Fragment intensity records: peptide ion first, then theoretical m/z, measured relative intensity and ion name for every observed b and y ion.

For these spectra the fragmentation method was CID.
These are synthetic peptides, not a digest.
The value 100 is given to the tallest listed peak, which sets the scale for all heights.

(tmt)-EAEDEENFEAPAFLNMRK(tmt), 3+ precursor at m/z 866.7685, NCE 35
332.212	4	y3(2+)
359.213	22	b1
376.276	34	y1
389.234	2	y4(2+)
430.250	14	b2
445.776	5	y5(2+)
519.310	6	y6(2+)
532.377	4	y2
554.829	4	y7(2+)
559.292	29	b3
603.355	69	y8(2+)
638.873	68	y9(2+)
663.417	8	y3
674.319	95	b4
703.395	16	y10(2+)
776.929	17	y11(2+)
777.460	31	y4
803.362	50	b5
833.950	24	y12(2+)
890.544	20	y5
898.472	26	y13(2+)
932.405	47	b6
962.993	100	y14(2+)
1020.507	39	y15(2+)
1037.613	15	y6
1046.448	58	b7
1085.028	16	y16(2+)
1108.650	10	y7
1112.015	23	b17(2+)
1120.546	52	y17(2+)
1193.516	16	b8
1205.703	86	y8
1276.740	23	y9
1322.559	41	b9
1393.596	27	b10
1405.782	9	y10
1552.851	3	y11
1561.686	4	b12

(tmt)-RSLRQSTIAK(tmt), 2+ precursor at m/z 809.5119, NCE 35
376.276	100	y1
386.271	37	b1
447.313	73	y2
473.303	10	b2
529.817	30	b7(2+)
560.397	53	y3
573.364	17	y8(2+)
586.387	30	b3
621.878	17	b9(2+)
876.535	3	y6
1058.627	27	b7
1145.720	3	y8
1171.711	50	b8
1232.752	100	y9
1242.748	97	b9

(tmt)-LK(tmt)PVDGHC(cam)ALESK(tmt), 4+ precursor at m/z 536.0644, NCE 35
232.158	2	y2(2+)
350.760	3	b2(2+)
376.276	10	y1
377.532	1	y8(3+)
402.585	12	b7(3+)
448.820	2	b4(2+)
455.929	32	b8(3+)
463.308	34	y2
468.755	5	y6(2+)
479.608	100	b9(3+)
506.334	32	b5(2+)
517.302	46	b10(3+)
560.317	39	b11(3+)
565.795	14	y8(2+)
589.327	12	b12(3+)
592.350	37	y3
603.374	31	b7(2+)
683.389	3	b8(2+)
705.434	25	y4
718.908	6	b9(2+)
721.369	2	y11(2+)
775.450	1	b10(2+)
776.472	12	y5
936.502	2	y6

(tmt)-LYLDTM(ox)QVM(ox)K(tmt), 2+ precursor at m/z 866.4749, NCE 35
343.254	6	b1
506.318	6	b2
619.402	12	b3
734.429	38	b4
750.438	19	y4
835.476	100	b5
998.521	12	y6

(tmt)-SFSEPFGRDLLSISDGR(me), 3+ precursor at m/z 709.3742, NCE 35
246.156	87	y2
317.202	5	b1
361.183	3	y3
381.211	1	y7(2+)
437.753	2	y8(2+)
448.215	6	y4
464.271	7	b2
551.303	11	b3
561.299	8	y5
569.298	17	b8(2+)
573.317	5	y10(2+)
601.828	2	y11(2+)
626.812	50	b9(2+)
648.331	17	y6
675.362	4	y12(2+)
680.345	100	b4
683.354	16	b10(2+)
723.889	99	y13(2+)
739.896	15	b11(2+)
761.415	12	y7
777.398	3	b5
783.412	2	b12(2+)
788.410	2	y14(2+)
831.926	14	y15(2+)
839.954	2	b13(2+)
874.499	15	y8
883.470	2	b14(2+)
905.460	12	y16(2+)
924.466	6	b6
981.488	3	b7
989.526	9	y9
1202.649	23	y11
1349.717	2	y12
1565.816	2	b12

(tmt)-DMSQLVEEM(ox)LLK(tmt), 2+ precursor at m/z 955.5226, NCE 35
376.276	60	y1
489.360	20	y2
602.444	20	y3
691.328	60	b4
804.412	60	b5
878.522	20	y5
903.481	100	b6
1007.564	40	y6
1032.523	80	b7
1106.633	20	y7
1161.566	40	b8

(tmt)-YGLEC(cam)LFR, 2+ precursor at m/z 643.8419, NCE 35
322.187	5	y2
393.234	26	b1
419.218	2	y6(2+)
435.271	9	y3
447.729	4	y7(2+)
450.255	21	b2
563.339	35	b3
595.302	89	y4
692.382	100	b4
724.345	20	y5
837.429	12	y6
852.412	77	b5
894.450	84	y7
965.496	84	b6
1112.565	61	b7

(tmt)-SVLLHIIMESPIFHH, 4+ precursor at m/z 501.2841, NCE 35
156.077	6	y1
185.101	1	y4(3+)
217.452	1	y5(3+)
277.148	3	y4(2+)
289.477	1	y7(3+)
293.136	2	y2
317.202	4	b1
325.674	75	y5(2+)
333.157	1	y8(3+)
369.190	26	y6(2+)
370.852	4	y9(3+)
390.252	34	b5(2+)
408.546	5	y10(3+)
416.271	15	b2
433.711	4	y7(2+)
440.204	39	y3
446.795	26	b6(2+)
454.233	6	y11(3+)
491.927	34	y12(3+)
503.337	1	b7(2+)
529.355	4	b3
553.288	17	y4
555.774	6	y9(2+)
568.857	35	b8(2+)
612.316	5	y10(2+)
616.353	12	b14(3+)
633.378	100	b9(2+)
642.439	10	b4
650.341	34	y5
676.894	100	b10(2+)
680.845	4	y11(2+)
737.373	5	y6
779.498	3	b5
781.963	7	b12(2+)
855.497	3	b13(2+)
866.416	2	y7
892.582	3	b6
1005.666	1	b7

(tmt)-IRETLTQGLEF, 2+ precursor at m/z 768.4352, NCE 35
343.254	1	b1
472.292	2	b6(2+)
499.355	1	b2
536.322	4	b7(2+)
564.832	17	b8(2+)
621.374	36	b9(2+)
628.398	4	b3
685.896	100	b10(2+)
729.446	2	b4
842.530	4	b5
943.577	3	b6
1071.636	5	b7
1128.657	5	b8
1193.616	2	y10
1241.741	6	b9

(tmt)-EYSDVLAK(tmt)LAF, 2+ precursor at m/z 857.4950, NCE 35
359.213	13	b1
522.276	8	b2
609.308	5	b3
682.895	95	b8(2+)
707.465	14	y4
724.335	65	b4
739.437	100	b9(2+)
774.956	90	b10(2+)
778.502	19	y5
823.404	19	b5
891.586	15	y6
936.488	18	b6
990.655	42	y7
1007.525	15	b7
1105.682	6	y8
1192.714	13	y9
1355.777	12	y10

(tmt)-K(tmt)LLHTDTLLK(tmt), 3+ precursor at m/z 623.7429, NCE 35
294.218	11	b1(2+)
350.760	23	b2(2+)
376.276	38	y1
407.302	36	b3(2+)
475.831	74	b4(2+)
489.360	55	y2
526.355	15	b5(2+)
528.816	17	y7(2+)
583.869	100	b6(2+)
585.358	6	y8(2+)
587.428	13	b1
602.444	49	y3
634.392	26	b7(2+)
690.934	60	b8(2+)
700.512	11	b2
703.492	74	y4
747.476	34	b9(2+)
813.596	23	b3
818.518	28	y5
919.566	34	y6
950.655	4	b4
1056.625	17	y7
1166.730	2	b6
1169.709	2	y8

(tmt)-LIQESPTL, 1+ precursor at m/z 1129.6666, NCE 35
343.254	7	b1
456.338	18	b2
584.397	26	b3
713.440	65	b4
787.420	3	y7
800.472	100	b5
897.524	2	b6
998.572	24	b7

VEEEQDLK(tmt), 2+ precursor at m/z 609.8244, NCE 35
229.118	20	b2
358.161	18	b3
366.726	8	y4(2+)
376.276	100	y1
431.248	12	y5(2+)
487.203	15	b4
489.360	29	y2
495.769	25	y6(2+)
560.290	14	y7(2+)
604.387	23	y3
615.262	13	b5
730.289	17	b6
732.445	32	y4
843.373	39	b7
861.488	18	y5
990.531	21	y6

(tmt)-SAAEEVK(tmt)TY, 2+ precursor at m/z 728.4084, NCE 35
317.202	15	b1
370.231	2	y4(2+)
388.239	19	b2
459.276	21	b3
587.348	100	b7(2+)
588.319	40	b4
637.871	47	b8(2+)
640.387	34	y3
717.362	32	b5
739.455	28	y4
816.430	26	b6
868.498	30	y5
997.540	21	y6
1068.578	26	y7
1139.615	21	y8